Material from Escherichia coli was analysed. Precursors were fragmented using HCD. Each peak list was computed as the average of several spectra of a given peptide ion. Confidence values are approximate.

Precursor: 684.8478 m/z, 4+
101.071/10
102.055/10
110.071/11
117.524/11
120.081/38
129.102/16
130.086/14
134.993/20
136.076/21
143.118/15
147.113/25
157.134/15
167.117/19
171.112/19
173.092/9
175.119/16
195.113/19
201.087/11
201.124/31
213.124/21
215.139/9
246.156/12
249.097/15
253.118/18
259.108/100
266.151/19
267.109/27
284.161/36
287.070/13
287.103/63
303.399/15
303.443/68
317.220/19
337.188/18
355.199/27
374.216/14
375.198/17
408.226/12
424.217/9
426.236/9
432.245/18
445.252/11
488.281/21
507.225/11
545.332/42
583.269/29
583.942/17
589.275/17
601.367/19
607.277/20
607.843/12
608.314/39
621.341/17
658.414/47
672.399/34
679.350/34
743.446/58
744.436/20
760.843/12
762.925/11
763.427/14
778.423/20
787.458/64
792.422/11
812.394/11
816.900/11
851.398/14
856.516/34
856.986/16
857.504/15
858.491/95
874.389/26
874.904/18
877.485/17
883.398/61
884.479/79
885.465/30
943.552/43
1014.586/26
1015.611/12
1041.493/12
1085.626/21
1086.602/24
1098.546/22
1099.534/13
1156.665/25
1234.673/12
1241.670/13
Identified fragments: y1+ +K at 147.113 | y3+ +AV at 317.220 | y4+ +D at 432.245 | y5+ +I at 545.332 | y6+ +I at 658.414 | y7+ +E at 787.458 | y8+ +A at 858.491 | y10+ +DI at 1086.602 | b2+ +EH at 267.109 | b15++ at 883.398 | b15+++ at 589.275 | y1-H2O+ at 129.102 | y1-NH3+ at 130.086 | b2-H2O+ at 249.097 | b13-NH3++ at 760.843 | b14-H2O++ at 816.900 | b15-H2O++ at 874.389 | b15-NH3++ at 874.904 | a1+ at 102.055 | Q immonium at 101.071 | H immonium at 110.071
Proposed peptide: EHC[Carbamidomethyl]GM[Oxidation]QHLKDITALDIAEIIDAVK (very likely)
Mods: carbamidomethylation on C3 and oxidation on M5; Molecular formula: C117H194N32O39S2